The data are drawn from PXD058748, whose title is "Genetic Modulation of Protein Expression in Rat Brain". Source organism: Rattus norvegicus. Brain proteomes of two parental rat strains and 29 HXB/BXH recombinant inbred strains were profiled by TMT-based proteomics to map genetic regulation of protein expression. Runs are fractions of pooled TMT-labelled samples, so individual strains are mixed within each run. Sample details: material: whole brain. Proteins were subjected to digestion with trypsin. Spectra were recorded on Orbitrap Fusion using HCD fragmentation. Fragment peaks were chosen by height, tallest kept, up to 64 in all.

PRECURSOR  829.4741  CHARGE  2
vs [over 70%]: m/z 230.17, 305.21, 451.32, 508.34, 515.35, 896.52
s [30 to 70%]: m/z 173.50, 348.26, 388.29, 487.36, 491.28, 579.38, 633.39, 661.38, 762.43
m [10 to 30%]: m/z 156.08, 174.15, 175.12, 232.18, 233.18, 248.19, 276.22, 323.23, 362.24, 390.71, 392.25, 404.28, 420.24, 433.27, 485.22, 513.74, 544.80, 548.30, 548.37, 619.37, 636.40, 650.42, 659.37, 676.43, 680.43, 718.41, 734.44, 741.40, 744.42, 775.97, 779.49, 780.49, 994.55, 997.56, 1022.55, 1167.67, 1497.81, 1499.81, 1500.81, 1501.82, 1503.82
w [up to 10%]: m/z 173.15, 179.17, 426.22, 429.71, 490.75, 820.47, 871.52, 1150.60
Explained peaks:
896.52,y5
305.21,tag ion
451.32,y1
508.34,y2
762.43,b5
661.38,b4
633.39,a4
491.28,b2
636.40,y3
548.30,b3
362.24,b1
744.42,b5-H2O
619.37,y3-NH3
734.44,a5
997.56,y6
994.55,a7
1022.55,b7
1167.67,y8
1150.60,b8
820.47,parent-H2O++
Best match: [TMTpro]-GEGLTPYQGK[TMTpro]
Confidence: 99%
Modifications: a TMTpro tag on the N-terminus and a TMTpro tag on K10 | Molecular formula: C62[13C]14H122N14[15N]4O22 | Theoretical neutral mass: 1656.9332 Da